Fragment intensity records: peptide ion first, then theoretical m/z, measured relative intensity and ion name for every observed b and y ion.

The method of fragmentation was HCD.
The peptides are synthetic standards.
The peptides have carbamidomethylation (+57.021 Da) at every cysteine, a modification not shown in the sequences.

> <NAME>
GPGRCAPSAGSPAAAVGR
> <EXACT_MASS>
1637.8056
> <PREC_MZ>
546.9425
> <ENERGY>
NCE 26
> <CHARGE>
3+
m/e | Rel. Int. | Ion
155.081 | 1 | b2
175.119 | 2 | y1
232.140 | 3 | y2
300.140 | 3 | b6^2
321.190 | 94 | y7^2
331.209 | 4 | y3
348.666 | 5 | b7^2
364.706 | 9 | y8^2
368.204 | 1 | b4
392.182 | 9 | b8^2
402.246 | 11 | y4
427.701 | 18 | b9^2
456.211 | 13 | b10^2
473.283 | 23 | y5
499.727 | 39 | b11^2
520.778 | 8 | y12^2
544.320 | 21 | y6
548.254 | 4 | b12^2
583.772 | 5 | b13^2
599.272 | 13 | b6
619.291 | 4 | b14^2
641.373 | 100 | y7
654.809 | 2 | b15^2
696.325 | 1 | b7
704.344 | 1 | b16^2
728.405 | 8 | y8
742.873 | 2 | y16^2
783.357 | 5 | b8
785.426 | 21 | y9
854.394 | 9 | b9
856.464 | 6 | y10
911.415 | 11 | b10
943.496 | 4 | y11
998.447 | 30 | b11
1040.548 | 1 | y12

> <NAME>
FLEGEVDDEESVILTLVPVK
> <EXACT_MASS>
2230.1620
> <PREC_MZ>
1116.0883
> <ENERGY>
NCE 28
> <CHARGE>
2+
m/e | Rel. Int. | Ion
147.113 | 9 | y1
261.160 | 35 | b2
343.234 | 100 | y3
390.202 | 15 | b3
442.302 | 24 | y4
555.386 | 12 | y5
576.266 | 12 | b5
656.434 | 14 | y6
769.518 | 18 | y7
882.602 | 24 | y8
1068.703 | 19 | y10
1197.745 | 12 | y11
1441.815 | 12 | y13
1556.842 | 29 | y14
1655.910 | 18 | y15

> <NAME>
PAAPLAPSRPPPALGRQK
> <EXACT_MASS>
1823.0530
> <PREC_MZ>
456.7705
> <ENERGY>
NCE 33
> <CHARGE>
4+
m/e | Rel. Int. | Ion
147.113 | 31 | y1
169.097 | 49 | b2
240.134 | 32 | b3
301.193 | 7 | y5^2
337.187 | 14 | b4
431.251 | 24 | b9^2
435.258 | 6 | y12^3
450.271 | 15 | b5
482.290 | 7 | y9^2
488.294 | 21 | y4
528.983 | 22 | y15^3
601.378 | 15 | y5
652.383 | 100 | y12^2
672.415 | 9 | y6
687.902 | 55 | y13^2
744.444 | 34 | y14^2
769.468 | 5 | y7
792.970 | 6 | y15^2
963.573 | 7 | y9

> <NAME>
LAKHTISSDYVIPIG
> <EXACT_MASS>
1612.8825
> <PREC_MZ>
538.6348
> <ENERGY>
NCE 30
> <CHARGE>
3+
m/e | Rel. Int. | Ion
185.128 | 8 | b2
189.123 | 17 | y2
286.176 | 94 | y3
399.260 | 2 | y4
477.256 | 14 | b9^2
558.788 | 59 | b10^2
608.322 | 100 | b11^2
664.414 | 4 | b6
664.864 | 34 | b12^2
953.505 | 7 | b9
1116.568 | 15 | b10
1215.637 | 22 | b11

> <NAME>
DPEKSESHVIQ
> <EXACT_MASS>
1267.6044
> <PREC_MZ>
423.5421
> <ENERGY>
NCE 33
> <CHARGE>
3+
m/e | Rel. Int. | Ion
147.076 | 66 | y1
213.087 | 10 | b2
260.160 | 7 | y2
342.130 | 9 | b3
400.201 | 1 | y7^2
455.699 | 100 | b8^2
470.225 | 2 | b4
505.233 | 25 | b9^2
528.770 | 1 | y9^2
557.257 | 2 | b5
561.775 | 2 | b10^2
577.296 | 2 | y10^2
583.320 | 1 | y5
686.299 | 1 | b6
773.331 | 11 | b7
799.394 | 2 | y7
910.390 | 16 | b8
1009.458 | 1 | b9

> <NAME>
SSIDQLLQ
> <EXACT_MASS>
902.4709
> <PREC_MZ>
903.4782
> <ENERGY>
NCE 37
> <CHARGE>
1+
m/e | Rel. Int. | Ion
147.076 | 88 | y1
175.071 | 44 | b2
260.160 | 46 | y2
288.155 | 37 | b3
373.245 | 9 | y3
403.182 | 100 | b4
501.303 | 1 | y4
531.241 | 33 | b5
616.330 | 7 | y5
644.325 | 23 | b6

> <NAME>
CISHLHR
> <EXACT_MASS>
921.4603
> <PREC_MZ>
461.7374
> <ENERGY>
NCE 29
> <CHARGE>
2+
m/e | Rel. Int. | Ion
175.119 | 42 | y1
274.122 | 14 | b2
281.664 | 14 | y4^2
312.178 | 22 | y2
325.180 | 21 | y5^2
381.722 | 4 | y6^2
425.262 | 23 | y3
562.321 | 18 | y4
611.297 | 4 | b5
649.353 | 100 | y5
762.437 | 4 | y6

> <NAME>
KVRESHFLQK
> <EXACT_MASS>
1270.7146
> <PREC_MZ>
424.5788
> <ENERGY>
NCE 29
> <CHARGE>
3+
m/e | Rel. Int. | Ion
147.113 | 100 | y1
228.171 | 27 | b2
275.171 | 5 | y2
369.206 | 18 | b6^2
380.211 | 9 | y6^2
388.255 | 11 | y3
442.741 | 31 | b7^2
499.283 | 34 | b8^2
513.314 | 7 | b4
535.324 | 22 | y4
600.346 | 12 | b5
737.405 | 6 | b6

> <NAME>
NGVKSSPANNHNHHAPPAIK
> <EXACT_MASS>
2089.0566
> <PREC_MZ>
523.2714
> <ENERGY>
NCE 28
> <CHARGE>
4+
m/e | Rel. Int. | Ion
147.113 | 28 | y1
172.072 | 15 | b2
260.197 | 6 | y2
263.173 | 17 | y5^2
271.140 | 19 | b3
335.680 | 17 | b7^2
367.221 | 52 | y7^2
428.220 | 7 | b9^2
428.287 | 8 | y4
435.751 | 8 | y8^2
450.566 | 7 | y12^3
485.241 | 6 | b10^2
492.772 | 8 | y9^2
498.903 | 54 | b14^3
506.596 | 33 | y14^3
522.582 | 86 | b15^3
525.340 | 100 | y5
554.933 | 18 | b16^3
561.302 | 19 | y10^2
564.617 | 19 | y16^3
573.299 | 16 | b6
596.377 | 32 | y6
607.315 | 54 | y17^3
610.792 | 11 | b12^2
610.963 | 58 | b18^3
618.323 | 20 | y11^2
640.338 | 8 | y18^3
648.658 | 30 | b19^3
659.345 | 20 | y19^3
675.345 | 48 | y12^2
679.321 | 52 | b13^2
710.863 | 12 | y13^2
741.389 | 7 | b8
747.851 | 7 | b14^2
759.390 | 12 | y14^2
783.369 | 30 | b15^2
846.422 | 7 | y16^2
915.941 | 6 | b18^2

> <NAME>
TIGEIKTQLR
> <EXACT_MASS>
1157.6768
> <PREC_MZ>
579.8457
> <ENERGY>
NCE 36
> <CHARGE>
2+
m/e | Rel. Int. | Ion
175.119 | 16 | y1
215.139 | 22 | b2
272.160 | 10 | b3
288.203 | 3 | y2
323.206 | 5 | y5^2
379.748 | 8 | y6^2
401.203 | 8 | b4
416.262 | 5 | y3
444.269 | 1 | y7^2
472.780 | 31 | y8^2
514.287 | 1 | b5
517.309 | 34 | y4
529.322 | 10 | y9^2
645.404 | 43 | y5
743.430 | 1 | b7
758.488 | 32 | y6
887.531 | 8 | y7
944.552 | 100 | y8
1057.636 | 2 | y9

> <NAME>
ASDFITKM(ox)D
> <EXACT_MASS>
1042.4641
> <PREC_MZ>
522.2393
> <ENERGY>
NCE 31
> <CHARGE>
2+
m/e | Rel. Int. | Ion
134.045 | 6 | y1
159.076 | 29 | b2
274.103 | 49 | b3
281.080 | 43 | y2
312.157 | 1 | y5^2
385.691 | 4 | y6^2
409.175 | 39 | y3
421.172 | 18 | b4
455.721 | 1 | b8^2
510.223 | 100 | y4
534.256 | 5 | b5
623.307 | 70 | y5
635.304 | 3 | b6
763.398 | 2 | b7
770.375 | 35 | y6
885.402 | 32 | y7
910.434 | 1 | b8
972.434 | 10 | y8

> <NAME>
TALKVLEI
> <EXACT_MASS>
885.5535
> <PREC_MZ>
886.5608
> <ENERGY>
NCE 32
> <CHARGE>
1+
m/e | Rel. Int. | Ion
173.092 | 34 | b2
286.176 | 30 | b3
414.271 | 36 | b4
513.340 | 100 | b5
601.392 | 12 | y5
626.424 | 38 | b6
714.476 | 6 | y6
755.466 | 16 | b7

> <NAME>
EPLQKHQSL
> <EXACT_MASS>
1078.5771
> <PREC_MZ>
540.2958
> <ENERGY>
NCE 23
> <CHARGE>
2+
m/e | Rel. Int. | Ion
219.134 | 15 | y2
227.103 | 5 | b2
340.187 | 5 | b3
347.193 | 19 | y3
370.706 | 13 | y6^2
427.248 | 33 | y7^2
431.233 | 24 | b7^2
468.245 | 8 | b4
474.749 | 67 | b8^2
475.775 | 100 | y8^2
484.251 | 30 | y4
596.340 | 6 | b5
612.346 | 42 | y5
733.399 | 7 | b6
740.405 | 28 | y6
853.489 | 21 | y7
861.458 | 7 | b7

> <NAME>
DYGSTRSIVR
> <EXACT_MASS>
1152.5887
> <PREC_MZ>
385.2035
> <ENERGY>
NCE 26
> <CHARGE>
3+
m/e | Rel. Int. | Ion
175.119 | 6 | y1
274.187 | 2 | y2
279.098 | 2 | b2
315.706 | 1 | y5^2
366.230 | 2 | y6^2
387.271 | 1 | y3
409.746 | 7 | y7^2
438.257 | 100 | y8^2
474.303 | 3 | y4
519.788 | 7 | y9^2